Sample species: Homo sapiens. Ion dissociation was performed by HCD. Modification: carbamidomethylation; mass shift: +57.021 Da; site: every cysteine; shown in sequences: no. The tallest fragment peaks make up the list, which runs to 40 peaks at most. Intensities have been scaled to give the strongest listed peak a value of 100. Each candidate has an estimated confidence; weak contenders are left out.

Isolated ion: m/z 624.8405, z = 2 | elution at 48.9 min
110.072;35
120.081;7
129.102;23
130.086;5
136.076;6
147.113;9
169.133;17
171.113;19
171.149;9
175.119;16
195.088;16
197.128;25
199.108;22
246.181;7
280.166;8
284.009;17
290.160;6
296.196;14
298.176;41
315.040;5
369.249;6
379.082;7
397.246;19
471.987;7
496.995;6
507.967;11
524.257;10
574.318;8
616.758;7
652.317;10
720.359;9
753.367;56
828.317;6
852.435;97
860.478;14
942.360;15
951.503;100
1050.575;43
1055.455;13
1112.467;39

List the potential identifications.
1. TPVVVTQWYR: firm, 99%

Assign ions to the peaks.
* 175.119 = y1
* 524.257 = y3
* 652.317 = y4
* 753.367 = y5
* 852.435 = y6
* 951.503 = y7
* 1050.575 = y8
* 574.318 = y9++
* 199.108 = b2
* 298.176 = b3
* 397.246 = b4
* 280.166 = b3-H2O
* 171.113 = a2
* 369.249 = a4
* 169.133 = internal-PV-CO
* 197.128 = internal-PV
* 296.196 = internal-PVV
* 136.076 = immonium Y

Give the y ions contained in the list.
y1, y3, y4, y5, y6, y7, y8 and y9.

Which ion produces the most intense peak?
The ion at m/z 951.503 is y7, corresponding to the last 7 residues (VVTQWYR), charge 1+.

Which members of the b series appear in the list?
b2, b3 and b4.